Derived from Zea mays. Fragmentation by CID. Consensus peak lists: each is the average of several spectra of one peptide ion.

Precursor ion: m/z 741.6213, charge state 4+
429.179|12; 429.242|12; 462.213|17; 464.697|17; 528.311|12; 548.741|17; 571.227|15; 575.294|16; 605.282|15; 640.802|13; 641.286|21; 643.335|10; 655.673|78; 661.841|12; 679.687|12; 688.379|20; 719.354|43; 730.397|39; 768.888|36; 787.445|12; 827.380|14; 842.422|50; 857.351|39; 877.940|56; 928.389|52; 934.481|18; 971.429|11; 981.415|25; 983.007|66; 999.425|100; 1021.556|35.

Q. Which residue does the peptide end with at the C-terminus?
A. Lysine, i.e. K.

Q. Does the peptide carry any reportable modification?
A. None.

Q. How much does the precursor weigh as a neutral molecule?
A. Taking the proton mass 1.00728 off the m/z and then multiplying by 4 gives 2962.456 Da.

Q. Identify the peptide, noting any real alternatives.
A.
* GDGKPGESEAAPLAFVDETAPHVIIGEEK, almost certain, 99%

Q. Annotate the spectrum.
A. 462.213: y4, 575.294: y5, 688.379: y6, 787.445: y7, 1021.556: y9, 661.841: y12(2+), 719.354: y13(2+), 768.888: y14(2+), 842.422: y15(2+), 877.940: y16(2+), 934.481: y17(2+), 983.007: y18(2+), 655.673: y18(3+), 641.286: b7, 857.351: b9, 429.179: b9(2+), 928.389: b10, 464.697: b10(2+), 999.425: b11, 548.741: b12(2+), 605.282: b13(2+), 640.802: b14(2+), 981.415: b11-H2O, 971.429: a11, 429.242: int. PLAF, 528.311: int. PLAFV, 571.227: int. PGESEA, 643.335: int. PLAFVD

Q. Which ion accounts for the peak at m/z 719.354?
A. The peak at m/z 719.354 comes from y13(2+), that is, the last 13 residues (DETAPHVIIGEEK), charge 2+.

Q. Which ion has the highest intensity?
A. That peak, m/z 999.425, is b11: the first 11 residues (GDGKPGESEAA), charge 1+.

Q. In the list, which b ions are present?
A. b7, b9, b10, b11, b12, b13 and b14.